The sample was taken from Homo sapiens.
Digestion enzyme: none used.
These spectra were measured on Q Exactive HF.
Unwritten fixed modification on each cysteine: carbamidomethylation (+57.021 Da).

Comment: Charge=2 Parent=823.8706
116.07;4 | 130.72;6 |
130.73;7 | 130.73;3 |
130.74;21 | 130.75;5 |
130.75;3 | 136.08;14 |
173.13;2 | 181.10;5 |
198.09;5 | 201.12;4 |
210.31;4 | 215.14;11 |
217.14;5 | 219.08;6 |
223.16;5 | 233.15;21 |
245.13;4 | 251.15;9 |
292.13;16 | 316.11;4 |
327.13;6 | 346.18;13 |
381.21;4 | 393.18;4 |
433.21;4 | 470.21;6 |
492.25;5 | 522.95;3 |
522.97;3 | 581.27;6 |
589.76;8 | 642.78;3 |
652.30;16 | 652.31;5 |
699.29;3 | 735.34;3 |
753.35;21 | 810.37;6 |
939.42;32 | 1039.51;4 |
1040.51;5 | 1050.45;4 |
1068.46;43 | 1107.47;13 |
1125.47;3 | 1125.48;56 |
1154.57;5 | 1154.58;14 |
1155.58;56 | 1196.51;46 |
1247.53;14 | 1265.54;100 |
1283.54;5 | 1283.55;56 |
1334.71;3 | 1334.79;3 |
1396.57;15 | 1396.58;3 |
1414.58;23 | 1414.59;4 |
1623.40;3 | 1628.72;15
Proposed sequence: HISQDATGEEGASMLT
Confidence: 99%
Mods: none | Elemental formula: C66H107N19O28S | Calculated monoisotopic mass: 1645.7254 Da | Precursor mass error: +0.8 ppm | Share of listed intensity explained: 62% | Cleavages seen: 11 of 15 | Source protein: 60S ribosomal export protein NMD3 (NMD3, Q96D46) | Taxon: Homo sapiens
Matched peaks:
116.07;4 <?> | 130.72;6 <?> |
130.73;7 <?> | 130.73;3 <?> |
130.74;21 <?> | 130.75;5 <?> |
130.75;3 <?> | 136.08;14 <?> |
173.13;2 <internal IS-CO> | 181.10;5 <?> |
198.09;5 <?> | 201.12;4 <internal IS> |
210.31;4 <?> | 215.14;11 <y2-H2O+> |
217.14;5 <internal ML-CO> | 219.08;6 <internal SM> |
223.16;5 <a2+> | 233.15;21 <y2+> |
245.13;4 <internal ML> | 251.15;9 <b2+> |
292.13;16 <?> | 316.11;4 <internal GEE> |
327.13;6 <?> | 346.18;13 <y3-H2O+> |
381.21;4 <?> | 393.18;4 <?> |
433.21;4 <y4-H2O+> | 470.21;6 <b9++> |
492.25;5 <?> | 522.95;3 <?> |
522.97;3 <?> | 581.27;6 <b5+> |
589.76;8 <b12-H2O++> | 642.78;3 <?> |
652.30;16 <?> | 652.31;5 <b6+> |
699.29;3 <b14-NH3++> | 735.34;3 <b7-H2O+> |
753.35;21 <b7+> | 810.37;6 <b8+> |
939.42;32 <b9+> | 1039.51;4 <?> |
1040.51;5 <?> | 1050.45;4 <b10-H2O+> |
1068.46;43 <b10+> | 1107.47;13 <b11-H2O+> |
1125.47;3 <?> | 1125.48;56 <b11+> |
1154.57;5 <?> | 1154.58;14 <?> |
1155.58;56 <?> | 1196.51;46 <b12+> |
1247.53;14 <?> | 1265.54;100 <b13-H2O+> |
1283.54;5 <?> | 1283.55;56 <b13+> |
1334.71;3 <?> | 1334.79;3 <?> |
1396.57;15 <?> | 1396.58;3 <y14+> |
1414.58;23 <?> | 1414.59;4 <b14+> |
1623.40;3 <?> | 1628.72;15 <?>